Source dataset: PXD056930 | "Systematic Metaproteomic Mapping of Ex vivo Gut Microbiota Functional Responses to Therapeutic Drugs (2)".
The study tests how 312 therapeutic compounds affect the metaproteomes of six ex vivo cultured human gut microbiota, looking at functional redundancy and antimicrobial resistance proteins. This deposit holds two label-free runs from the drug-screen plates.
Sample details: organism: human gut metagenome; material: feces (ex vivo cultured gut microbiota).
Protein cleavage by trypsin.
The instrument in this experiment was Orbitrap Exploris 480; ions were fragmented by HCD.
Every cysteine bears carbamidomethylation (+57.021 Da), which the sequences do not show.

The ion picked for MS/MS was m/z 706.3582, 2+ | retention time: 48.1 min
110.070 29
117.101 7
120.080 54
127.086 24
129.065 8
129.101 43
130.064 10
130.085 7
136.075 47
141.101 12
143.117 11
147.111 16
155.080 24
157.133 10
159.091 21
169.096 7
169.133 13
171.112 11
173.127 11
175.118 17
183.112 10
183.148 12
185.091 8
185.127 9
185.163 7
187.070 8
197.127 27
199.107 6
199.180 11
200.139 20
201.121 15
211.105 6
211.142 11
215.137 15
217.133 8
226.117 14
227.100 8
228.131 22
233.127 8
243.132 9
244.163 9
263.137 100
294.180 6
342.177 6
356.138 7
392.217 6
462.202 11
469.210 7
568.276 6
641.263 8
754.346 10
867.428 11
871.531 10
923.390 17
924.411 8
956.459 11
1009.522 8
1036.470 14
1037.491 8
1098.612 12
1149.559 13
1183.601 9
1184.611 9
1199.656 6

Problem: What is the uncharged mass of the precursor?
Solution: 1410.702 Da, obtained as 2 × (m/z − 1.00728).

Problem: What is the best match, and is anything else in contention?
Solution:
  GPQGEVSMHILPF (confidence 0.98)

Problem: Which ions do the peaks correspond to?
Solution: [(110.070, "immonium H"), (120.080, "immonium F"), (127.086, "a2"), (155.080, "b2"), (263.137, "y2"), (356.138, "int. SMH"), (462.202, "b9 2+"), (469.210, "b5"), (568.276, "b6"), (923.390, "b9"), (1036.470, "b10"), (1149.559, "b11")]

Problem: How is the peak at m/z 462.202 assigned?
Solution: m/z 462.202 represents b9 2+, namely the first 9 residues (GPQGEVSMH), charge 2+.